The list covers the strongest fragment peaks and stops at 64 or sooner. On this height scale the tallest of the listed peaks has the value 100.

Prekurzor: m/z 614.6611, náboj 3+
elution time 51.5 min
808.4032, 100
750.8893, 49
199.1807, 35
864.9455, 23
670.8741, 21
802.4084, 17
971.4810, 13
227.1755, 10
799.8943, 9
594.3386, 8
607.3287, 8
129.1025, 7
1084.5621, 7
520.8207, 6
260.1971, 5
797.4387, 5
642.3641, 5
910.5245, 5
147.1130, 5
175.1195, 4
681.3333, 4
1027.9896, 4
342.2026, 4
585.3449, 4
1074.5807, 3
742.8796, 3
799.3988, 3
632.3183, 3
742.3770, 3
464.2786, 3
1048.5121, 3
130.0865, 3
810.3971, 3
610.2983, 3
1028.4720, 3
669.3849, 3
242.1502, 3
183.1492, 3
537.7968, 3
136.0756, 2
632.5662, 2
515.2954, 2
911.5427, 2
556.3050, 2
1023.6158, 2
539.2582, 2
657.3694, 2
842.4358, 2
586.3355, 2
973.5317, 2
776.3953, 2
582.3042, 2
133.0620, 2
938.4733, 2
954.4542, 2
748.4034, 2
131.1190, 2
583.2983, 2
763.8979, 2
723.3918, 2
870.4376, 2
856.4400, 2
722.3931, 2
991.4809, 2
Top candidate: LLDC(cam)GNELLQQRNIR, probability 99%
Mods: carbamidomethylation on C4 | Formula: C76H132N26O25S | Monoisotopic mass: 1840.9578 Da | Mass error: +2.0 ppm | Explained intensity: 67% | Organism: Homo sapiens | Order taken from the database: L9-I14
Fragment annotation:
- 175.1195: y1
- 464.2786: y7++
- 520.8207: y8++
- 585.3449: y9++
- 642.3641: y10++
- 670.8741: y11++
- 750.8893: y12++
- 808.4032: y13++
- 864.9455: y14++
- 227.1755: b2
- 342.2026: b3
- 669.3849: y5-NH3
- 797.4387: y6-NH3
- 910.5245: y7-NH3
- 1023.6158: y8-NH3
- 742.3770: y12-NH3++
- 799.3988: y13-H2O++
- 799.8943: y13-NH3++
- 856.4400: y14-NH3++
- 199.1807: a2
- 242.1502: LQ internal
- 742.8796: y12-NH3++ isotope

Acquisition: The biological source of the sample is Homo sapiens. Experimental condition: strain: U2OS; treatment: hydroxyurea; time: 24 h; extract: His10-SUMO-2 conjugate purification (denaturing). The sample was digested using trypsin. Spectra were acquired by HCD fragmentation.